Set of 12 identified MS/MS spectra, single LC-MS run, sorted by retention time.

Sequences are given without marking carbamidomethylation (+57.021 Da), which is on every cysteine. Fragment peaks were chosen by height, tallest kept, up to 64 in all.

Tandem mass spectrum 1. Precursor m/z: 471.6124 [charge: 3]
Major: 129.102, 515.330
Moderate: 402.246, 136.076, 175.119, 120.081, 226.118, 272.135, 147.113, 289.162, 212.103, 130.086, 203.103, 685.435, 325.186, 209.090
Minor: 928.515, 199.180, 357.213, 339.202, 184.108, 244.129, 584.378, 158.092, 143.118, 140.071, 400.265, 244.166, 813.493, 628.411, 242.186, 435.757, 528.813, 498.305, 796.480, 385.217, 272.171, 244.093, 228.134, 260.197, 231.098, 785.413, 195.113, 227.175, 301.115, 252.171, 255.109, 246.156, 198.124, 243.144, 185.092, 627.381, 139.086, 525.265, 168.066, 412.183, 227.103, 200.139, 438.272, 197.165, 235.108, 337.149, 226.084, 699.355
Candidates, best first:
- DKLKDQGILINR, probability 0.98
Mass error: +0.5 ppm
Share of listed intensity explained: 46%
From protein: Uncharacterized protein (TDE_1478, Q73MN0)
Taxon: Treponema denticola
Labelled peaks: y1 175.119 | y2 289.162 | y3 402.246 | y4 515.330 | y5 628.411 | y6 685.435 | y7 813.493 | y8 928.515 | y9^2 528.813 | b2 244.129 | b3 357.213 | b7 785.413 | y1-17 158.092 | y2-17 272.135 | y3-17 385.217 | y4-17 498.305 | b2-18 226.118 | b2-17 227.103 | b3-18 339.202 | internal IL-28 199.180 | internal IN-28 200.139 | internal IL 227.175 | internal IN 228.134 | internal KL 242.186 | internal DQ 244.093 | internal DQG 301.115

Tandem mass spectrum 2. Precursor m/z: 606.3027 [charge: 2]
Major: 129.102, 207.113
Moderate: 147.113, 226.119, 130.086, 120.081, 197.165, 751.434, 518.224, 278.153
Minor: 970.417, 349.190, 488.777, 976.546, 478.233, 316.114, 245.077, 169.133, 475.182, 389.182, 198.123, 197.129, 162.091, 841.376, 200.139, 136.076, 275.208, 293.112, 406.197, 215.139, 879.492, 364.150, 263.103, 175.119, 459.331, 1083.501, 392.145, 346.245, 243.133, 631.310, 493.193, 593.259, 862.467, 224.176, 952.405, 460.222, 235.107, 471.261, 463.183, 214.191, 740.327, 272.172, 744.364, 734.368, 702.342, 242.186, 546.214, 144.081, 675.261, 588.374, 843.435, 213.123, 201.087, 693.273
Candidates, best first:
- KIETFDEAMK, probability 0.99
Mass error: +0.4 ppm
Share of listed intensity explained: 48%
From protein: Malate dehydrogenase (TDE_2446, Q73JN6)
Taxon: Treponema denticola
Labelled peaks: y1 147.113 | y2 278.153 | y3 349.190 | y4 478.233 | y5 593.259 | y6 740.327 | y7 841.376 | y8 970.417 | y9 1083.501 | b2 242.186 | b6 734.368 | y1-18 129.102 | y1-17 130.086 | y4-18 460.222 | y8-18 952.405 | b2-18 224.176 | a2 214.191 | internal DEA 316.114 | internal TFD 364.150 | internal FDE 392.145 | internal FDEA 463.183 | internal ETFD 493.193 | immonium F 120.081
Further peaks fit a co-eluting peptide: SFPQYELAKK/2 at m/z 605.83, with b2 235.107 | y2 275.208 | y3 346.245 | y4 459.331 | y5 588.374 | y6 751.434 | y7 879.492 | y8 976.546

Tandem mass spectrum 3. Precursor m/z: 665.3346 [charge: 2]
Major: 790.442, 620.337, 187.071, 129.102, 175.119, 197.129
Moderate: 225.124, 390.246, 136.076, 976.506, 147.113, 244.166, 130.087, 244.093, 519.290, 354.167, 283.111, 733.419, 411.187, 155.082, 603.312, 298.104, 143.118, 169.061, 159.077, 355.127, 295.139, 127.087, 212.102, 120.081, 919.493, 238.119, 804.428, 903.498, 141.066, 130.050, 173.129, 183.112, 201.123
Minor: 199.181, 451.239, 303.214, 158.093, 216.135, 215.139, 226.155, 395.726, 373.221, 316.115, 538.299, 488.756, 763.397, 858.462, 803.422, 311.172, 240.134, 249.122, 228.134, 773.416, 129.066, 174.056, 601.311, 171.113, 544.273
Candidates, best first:
- [-17.0265]-QLEGEGITESKR, probability 0.99
Mass error: -1.9 ppm
Share of listed intensity explained: 62%
From protein: Transcriptional regulator, GntR family (TDE_0168, Q73RC2)
Taxon: Treponema denticola
Labelled peaks: y1 175.119 | y2 303.214 | y3 390.246 | y4 519.290 | y5 620.337 | y6 733.419 | y7 790.442 | y7^2 395.726 | y8 919.493 | y9 976.506 | y9^2 488.756 | b2 225.124 | b3 354.167 | b4 411.187 | y1-17 158.093 | y3-17 373.221 | y5-17 603.312 | y7-17 773.416 | y8-18^2 451.239 | y10-18^2 544.273 | y11-17^2 601.311 | a2 197.129 | internal GI-28 143.118 | internal EG-28 159.077 | internal EG-18 169.061 | internal GI 171.113 | internal EG 187.071 | internal IT 215.139 | internal SK 216.135 | internal GEG 244.093 | internal EGE-18 298.104 | internal EGE 316.115

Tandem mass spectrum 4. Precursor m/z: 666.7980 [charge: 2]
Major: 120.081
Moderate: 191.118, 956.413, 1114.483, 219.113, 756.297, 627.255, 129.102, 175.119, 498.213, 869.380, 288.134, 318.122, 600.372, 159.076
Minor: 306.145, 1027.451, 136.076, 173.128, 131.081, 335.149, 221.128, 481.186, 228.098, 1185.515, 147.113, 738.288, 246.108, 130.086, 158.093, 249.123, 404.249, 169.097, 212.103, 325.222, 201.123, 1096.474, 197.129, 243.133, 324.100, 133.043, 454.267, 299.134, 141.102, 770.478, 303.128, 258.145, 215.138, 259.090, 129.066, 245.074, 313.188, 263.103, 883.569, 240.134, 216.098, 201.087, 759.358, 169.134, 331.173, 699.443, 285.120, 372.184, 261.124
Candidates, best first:
- FASASIEEYCR, probability 0.99
Mass error: -0.1 ppm
Share of listed intensity explained: 80%
From protein: Uncharacterized protein (TDE_0160, Q73RD0)
Taxon: Treponema denticola
Labelled peaks: y1 175.119 | y2 335.149 | y3 498.213 | y4 627.255 | y5 756.297 | y6 869.380 | y7 956.413 | y8 1027.451 | y9 1114.483 | y10 1185.515 | b2 219.113 | b3 306.145 | y1-17 158.093 | y2-17 318.122 | y3-17 481.186 | y5-18 738.288 | y9-18 1096.474 | b3-18 288.134 | a2 191.118 | internal AS-28 131.081 | internal AS 159.076 | internal SI-28 173.128 | internal SI 201.123 | internal IE-28 215.138 | internal SAS-18 228.098 | internal IE 243.133 | internal SAS 246.108 | internal EE 259.090 | internal YC 324.100 | immonium F 120.081 | immonium C(cam) 133.043 | immonium Y 136.076

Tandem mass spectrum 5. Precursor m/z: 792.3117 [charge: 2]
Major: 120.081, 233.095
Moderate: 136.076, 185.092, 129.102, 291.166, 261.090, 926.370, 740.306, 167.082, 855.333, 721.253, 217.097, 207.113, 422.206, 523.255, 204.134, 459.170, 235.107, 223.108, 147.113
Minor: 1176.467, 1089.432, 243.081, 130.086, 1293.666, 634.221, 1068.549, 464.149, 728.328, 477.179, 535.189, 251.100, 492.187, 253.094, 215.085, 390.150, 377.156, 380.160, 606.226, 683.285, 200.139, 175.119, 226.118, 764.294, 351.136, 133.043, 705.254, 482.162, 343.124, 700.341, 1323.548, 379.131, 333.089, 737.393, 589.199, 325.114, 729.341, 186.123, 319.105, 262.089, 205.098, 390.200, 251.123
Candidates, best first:
- EMFSYADGCTMSGK, probability 0.99
Mass error: -0.9 ppm
Share of listed intensity explained: 67%
From protein: Tyrosine phenol-lyase (tpl, Q73NN4)
Taxon: Treponema denticola
Labelled peaks: y1 147.113 | y2 204.134 | y3 291.166 | y4 422.206 | y5 523.255 | y6 683.285 | y7 740.306 | y8 855.333 | y9 926.370 | y10 1089.432 | y11 1176.467 | b2 261.090 | y1-18 129.102 | y1-17 130.086 | y2-18 186.123 | b2-18 243.081 | b3-18 390.150 | b4-18 477.179 | a2 233.095 | a3 380.160 | internal FS-28 207.113 | internal FS-18 217.097 | internal FS 235.107 | internal GCT 319.105 | internal DGC 333.089 | immonium F 120.081 | immonium C(cam) 133.043 | immonium Y 136.076

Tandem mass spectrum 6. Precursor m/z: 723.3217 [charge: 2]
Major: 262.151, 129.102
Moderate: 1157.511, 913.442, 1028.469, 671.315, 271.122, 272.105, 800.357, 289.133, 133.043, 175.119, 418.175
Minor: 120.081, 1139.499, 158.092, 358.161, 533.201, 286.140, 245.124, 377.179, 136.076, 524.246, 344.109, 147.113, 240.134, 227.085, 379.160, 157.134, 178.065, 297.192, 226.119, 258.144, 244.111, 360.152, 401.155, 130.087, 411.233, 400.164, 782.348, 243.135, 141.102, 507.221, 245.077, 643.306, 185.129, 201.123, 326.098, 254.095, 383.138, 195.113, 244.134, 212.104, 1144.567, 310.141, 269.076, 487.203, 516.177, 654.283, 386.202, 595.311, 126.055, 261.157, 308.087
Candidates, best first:
- CKEDLEFFDSR, probability 0.99
Mass error: -0.3 ppm
Share of listed intensity explained: 68%
From protein: Asparagine--tRNA ligase (asnS, Q73P19)
Taxon: Treponema denticola
Labelled peaks: y1 175.119 | y2 262.151 | y3 377.179 | y4 524.246 | y5 671.315 | y6 800.357 | y7 913.442 | y8 1028.469 | y9 1157.511 | y10^2 643.306 | b2 289.133 | b3 418.175 | b4 533.201 | y1-17 158.092 | y2-17 245.124 | y3-17 360.152 | y4-17 507.221 | y5-17 654.283 | y6-18 782.348 | y9-18 1139.499 | b2-18 271.122 | b2-17 272.105 | b3-18 400.164 | b4-17 516.177 | b6-18^2 379.160 | a1 133.043 | internal KE-18 240.134 | internal LE 243.135 | internal ED 245.077 | internal KE 258.144 | internal EDL 358.161 | internal EDLE 487.203 | immonium F 120.081

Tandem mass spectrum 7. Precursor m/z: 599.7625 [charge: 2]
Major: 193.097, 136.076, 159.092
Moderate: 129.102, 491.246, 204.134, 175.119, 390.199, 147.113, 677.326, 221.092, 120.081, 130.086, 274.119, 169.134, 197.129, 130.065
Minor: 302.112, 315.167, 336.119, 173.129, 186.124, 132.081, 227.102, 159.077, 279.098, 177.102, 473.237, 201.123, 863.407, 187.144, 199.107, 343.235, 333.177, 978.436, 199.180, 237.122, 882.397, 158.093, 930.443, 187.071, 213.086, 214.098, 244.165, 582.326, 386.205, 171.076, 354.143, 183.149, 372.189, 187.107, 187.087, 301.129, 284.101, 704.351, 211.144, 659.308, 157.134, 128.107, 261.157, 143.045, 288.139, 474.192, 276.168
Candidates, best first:
- GYDWWTGEGK, probability 0.99
Mass error: +1.1 ppm
Share of listed intensity explained: 71%
From protein: Lipoprotein (TDE_0186, Q73RA5)
Taxon: Treponema denticola
Labelled peaks: y1 147.113 | y2 204.134 | y3 333.177 | y4 390.199 | y5 491.246 | y6 677.326 | y7 863.407 | y8 978.436 | b2 221.092 | b3 336.119 | y1-18 129.102 | y1-17 130.086 | y2-18 186.124 | y2-17 187.107 | y3-18 315.167 | y4-18 372.189 | y5-18 473.237 | y5-18^2 237.122 | y6-18 659.308 | a2 193.097 | internal TG 159.077 | internal GE 187.071 | internal DW-28 274.119 | internal YD 279.098 | internal DW 302.112 | immonium Y 136.076 | immonium W 159.092

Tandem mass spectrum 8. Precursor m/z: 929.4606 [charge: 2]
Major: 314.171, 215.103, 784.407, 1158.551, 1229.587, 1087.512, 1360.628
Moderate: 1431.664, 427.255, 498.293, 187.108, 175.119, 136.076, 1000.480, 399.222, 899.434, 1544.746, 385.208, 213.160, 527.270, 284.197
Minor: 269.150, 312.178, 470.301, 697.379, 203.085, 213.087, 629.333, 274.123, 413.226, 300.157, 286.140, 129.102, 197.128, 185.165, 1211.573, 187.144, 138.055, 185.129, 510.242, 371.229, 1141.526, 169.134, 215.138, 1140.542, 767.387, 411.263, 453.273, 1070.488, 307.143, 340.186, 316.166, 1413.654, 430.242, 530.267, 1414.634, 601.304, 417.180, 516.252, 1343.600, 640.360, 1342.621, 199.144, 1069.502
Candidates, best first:
- DVVLAMAASTDSGINTHR, probability 0.99
Mass error: +0.9 ppm
Share of listed intensity explained: 82%
From protein: Uridine phosphorylase (deoD, Q73QI0)
Taxon: Treponema denticola
Labelled peaks: y1 175.119 | y2 312.178 | y3 413.226 | y4 527.270 | y6 697.379 | y7 784.407 | y8 899.434 | y9 1000.480 | y10 1087.512 | y11 1158.551 | y12 1229.587 | y13 1360.628 | y14 1431.664 | y15 1544.746 | b2 215.103 | b3 314.171 | b4 427.255 | b5 498.293 | b6 629.333 | y4-17 510.242 | y7-17 767.387 | y10-18 1069.502 | y10-17 1070.488 | y11-18 1140.542 | y11-17 1141.526 | y12-18 1211.573 | y13-18 1342.621 | y13-17 1343.600 | y14-18 1413.654 | y14-17 1414.634 | a2 187.108 | internal LA 185.129 | internal VL-28 185.165 | internal VV 199.144 | internal AM 203.085 | internal VL 213.160 | internal AMA 274.123 | internal VLA 284.197

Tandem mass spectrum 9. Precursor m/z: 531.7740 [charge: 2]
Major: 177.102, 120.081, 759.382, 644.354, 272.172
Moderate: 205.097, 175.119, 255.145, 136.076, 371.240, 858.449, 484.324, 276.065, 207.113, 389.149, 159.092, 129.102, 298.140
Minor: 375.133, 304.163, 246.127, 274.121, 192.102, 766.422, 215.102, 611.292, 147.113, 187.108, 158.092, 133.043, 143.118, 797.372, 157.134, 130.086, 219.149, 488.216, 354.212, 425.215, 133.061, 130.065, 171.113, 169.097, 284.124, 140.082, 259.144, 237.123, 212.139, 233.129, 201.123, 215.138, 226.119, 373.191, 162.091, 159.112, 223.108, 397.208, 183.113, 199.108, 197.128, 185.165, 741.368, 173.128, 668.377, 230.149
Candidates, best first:
- GFVDCIVPR, probability 0.99
Mass error: +0.6 ppm
Share of listed intensity explained: 76%
From protein: Acetyl-coenzyme A carboxylase carboxyl transferase subunit beta (accD, Q73Q54)
Taxon: Treponema denticola
Labelled peaks: y1 175.119 | y2 272.172 | y3 371.240 | y4 484.324 | y5 644.354 | y6 759.382 | y7 858.449 | b2 205.097 | b3 304.163 | y1-17 158.092 | y2-17 255.145 | y3-17 354.212 | y6-18 741.368 | a2 177.102 | internal VD-28 187.108 | internal VP 197.128 | internal VD 215.102 | internal CI-28 246.127 | internal CI 274.121 | internal DC 276.065 | internal CIV 373.191 | internal VDC 375.133 | internal DCI 389.149 | internal VDCI 488.216 | immonium F 120.081 | immonium C(cam) 133.043

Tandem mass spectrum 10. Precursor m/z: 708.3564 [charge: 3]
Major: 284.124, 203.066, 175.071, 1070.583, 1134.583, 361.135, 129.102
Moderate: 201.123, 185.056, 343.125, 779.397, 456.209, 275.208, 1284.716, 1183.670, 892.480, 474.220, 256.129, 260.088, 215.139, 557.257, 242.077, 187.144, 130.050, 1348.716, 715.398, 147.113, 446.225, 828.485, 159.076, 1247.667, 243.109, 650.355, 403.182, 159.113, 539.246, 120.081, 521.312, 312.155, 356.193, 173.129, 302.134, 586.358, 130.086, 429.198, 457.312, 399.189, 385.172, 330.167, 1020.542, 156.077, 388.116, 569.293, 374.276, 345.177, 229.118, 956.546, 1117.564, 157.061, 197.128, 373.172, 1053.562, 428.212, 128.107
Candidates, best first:
- DSVTGSDLTINQIEEM[+15.9949]VKK, probability 0.99
Mass error: +0.5 ppm
Share of listed intensity explained: 67%
From protein: Thioredoxin (trxA, Q73PQ3)
Taxon: Treponema denticola
Labelled peaks: y1 147.113 | y2 275.208 | y3 374.276 | y4 521.312 | y5 650.355 | y6 779.397 | y7 892.480 | y8 1020.542 | y9 1134.583 | y10 1247.667 | y11 1348.716 | b2 203.066 | b3 302.134 | b4 403.182 | y1-18 129.102 | y1-17 130.086 | y4-64 457.312 | y5-64 586.358 | y6-64 715.398 | y7-64 828.485 | y8-64 956.546 | y9-64 1070.583 | y9-17 1117.564 | y10-64 1183.670 | y11-64 1284.716 | b2-18 185.056 | b3-18 284.124 | b4-18 385.172 | a2 175.071 | internal GSD-18 242.077 | internal GSD 260.088 | internal DLT-18 312.155 | internal DLT 330.167 | internal SVTG 345.177 | internal INQ 356.193 | internal TGSD 361.135 | internal GSDL 373.172

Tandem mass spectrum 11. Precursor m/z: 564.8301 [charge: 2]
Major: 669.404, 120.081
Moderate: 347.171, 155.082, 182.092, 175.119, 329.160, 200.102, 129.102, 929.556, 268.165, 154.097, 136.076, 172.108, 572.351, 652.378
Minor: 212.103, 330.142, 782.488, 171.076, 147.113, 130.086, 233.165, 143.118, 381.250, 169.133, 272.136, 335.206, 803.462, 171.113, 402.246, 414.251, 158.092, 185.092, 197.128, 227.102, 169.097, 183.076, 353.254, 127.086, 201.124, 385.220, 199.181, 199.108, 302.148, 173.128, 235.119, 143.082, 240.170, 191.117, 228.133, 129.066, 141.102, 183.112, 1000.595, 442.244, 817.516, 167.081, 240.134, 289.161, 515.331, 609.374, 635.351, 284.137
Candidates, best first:
- QAFIPGILNR, probability 0.99
Mass error: +0.5 ppm
Share of listed intensity explained: 71%
From protein: Uncharacterized protein (TDE_1941, Q73LC4)
Taxon: Treponema denticola
Labelled peaks: y1 175.119 | y2 289.161 | y3 402.246 | y4 515.331 | y5 572.351 | y6 669.404 | y6^2 335.206 | y7 782.488 | y8 929.556 | y9 1000.595 | b2 200.102 | b3 347.171 | y1-17 158.092 | y2-17 272.136 | y3-17 385.220 | y6-17 652.378 | b2-18 182.092 | b2-17 183.076 | b3-18 329.160 | b3-17 330.142 | b4-18 442.244 | a2 172.108 | internal PG-28 127.086 | internal GI-28 143.118 | internal PG 155.082 | internal GI 171.113 | internal LN 228.133 | internal IPG 268.165 | internal IPGI 381.250 | immonium F 120.081

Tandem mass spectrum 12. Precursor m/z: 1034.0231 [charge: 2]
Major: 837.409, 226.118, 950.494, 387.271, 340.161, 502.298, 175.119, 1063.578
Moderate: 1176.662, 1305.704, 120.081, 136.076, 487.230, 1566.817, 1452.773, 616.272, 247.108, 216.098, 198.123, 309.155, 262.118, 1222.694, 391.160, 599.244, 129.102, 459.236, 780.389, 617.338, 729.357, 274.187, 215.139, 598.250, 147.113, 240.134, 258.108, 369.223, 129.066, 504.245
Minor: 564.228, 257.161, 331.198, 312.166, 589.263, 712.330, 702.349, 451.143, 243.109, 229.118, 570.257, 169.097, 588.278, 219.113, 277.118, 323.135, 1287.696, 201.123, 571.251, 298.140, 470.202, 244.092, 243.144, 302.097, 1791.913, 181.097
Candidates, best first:
- SSTPQNFELIIGYDDIVR, probability 0.99
Mass error: -0.2 ppm
Share of listed intensity explained: 75%
From protein: Conserved domain protein (TDE_0098, Q73RJ0)
Taxon: Treponema denticola
Labelled peaks: y1 175.119 | y2 274.187 | y3 387.271 | y4 502.298 | y6 780.389 | y7 837.409 | y8 950.494 | y9 1063.578 | y10 1176.662 | y11 1305.704 | y12 1452.773 | y13 1566.817 | y15 1791.913 | y2-17 257.161 | y11-18 1287.696 | b3-18 258.108 | b6-17 598.250 | internal PQ-28 198.123 | internal DI-28 201.123 | internal PQ 226.118 | internal DI 229.118 | internal QN 243.109 | internal NF 262.118 | internal FE 277.118 | internal PQN 340.161 | internal NFE 391.160 | internal GYDD 451.143 | internal PQNF 487.230 | internal NFEL 504.245 | internal PQNFE 616.272 | internal PQNFEL 729.357 | immonium F 120.081 | immonium Y 136.076

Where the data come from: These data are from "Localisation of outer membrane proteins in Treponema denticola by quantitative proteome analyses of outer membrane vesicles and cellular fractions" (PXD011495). The sample originates from Treponema denticola ATCC 35405. Label-free proteomics of Treponema denticola outer membrane vesicles and cellular fractions to localise outer membrane proteins and lipoproteins. Whole cell samples are compared with other fractions across replicates. Sample conditions: strain: ATCC 35405. enzyme=trypsin. Instrument of acquisition: Q Exactive.